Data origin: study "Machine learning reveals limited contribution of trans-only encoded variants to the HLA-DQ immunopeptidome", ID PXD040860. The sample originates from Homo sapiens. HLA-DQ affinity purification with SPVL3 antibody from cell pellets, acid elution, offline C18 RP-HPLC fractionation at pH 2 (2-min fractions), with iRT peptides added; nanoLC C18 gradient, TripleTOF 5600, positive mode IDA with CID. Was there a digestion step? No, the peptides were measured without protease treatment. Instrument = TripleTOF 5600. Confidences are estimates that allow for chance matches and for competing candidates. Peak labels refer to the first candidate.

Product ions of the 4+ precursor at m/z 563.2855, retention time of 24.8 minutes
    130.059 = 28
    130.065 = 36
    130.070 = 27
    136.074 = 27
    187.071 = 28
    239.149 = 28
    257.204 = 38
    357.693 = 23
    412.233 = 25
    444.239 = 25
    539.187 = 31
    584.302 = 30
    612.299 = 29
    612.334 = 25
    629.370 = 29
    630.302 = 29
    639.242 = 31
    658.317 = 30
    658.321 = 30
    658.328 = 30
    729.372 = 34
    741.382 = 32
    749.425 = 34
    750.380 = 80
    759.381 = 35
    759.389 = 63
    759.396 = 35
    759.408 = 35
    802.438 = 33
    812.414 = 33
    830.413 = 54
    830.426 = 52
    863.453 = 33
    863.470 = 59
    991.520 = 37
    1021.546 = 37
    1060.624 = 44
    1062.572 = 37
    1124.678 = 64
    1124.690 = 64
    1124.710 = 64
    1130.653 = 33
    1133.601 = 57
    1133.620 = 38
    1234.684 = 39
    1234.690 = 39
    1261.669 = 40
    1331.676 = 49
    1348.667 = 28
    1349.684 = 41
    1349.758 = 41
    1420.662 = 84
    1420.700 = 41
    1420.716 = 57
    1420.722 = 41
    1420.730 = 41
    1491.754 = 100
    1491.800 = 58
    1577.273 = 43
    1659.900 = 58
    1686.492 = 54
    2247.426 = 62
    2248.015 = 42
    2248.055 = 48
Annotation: 750.380: y6; 863.470: y7 +I; 991.520: y8 +Q; 1062.572: y9 +A; 1133.601: y10 +A; 1349.684: y12 +DT; 1420.722: y13 +A; 1491.754: y14 +A; 658.328: b5; 759.381: b6 +T; 830.413: b7 +A; 630.302: b12^2+; 1331.676: y12-H2O; 741.382: b6-H2O; 812.414: b7-H2O
Putative peptide: DLRSWTAADTAAQISKRKCE (confidence 0.90)
Monoisotopic mass: 2249.1223 Da
Mass error: -4.2 ppm
Bond coverage: 9 of 19
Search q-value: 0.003
Species: Homo sapiens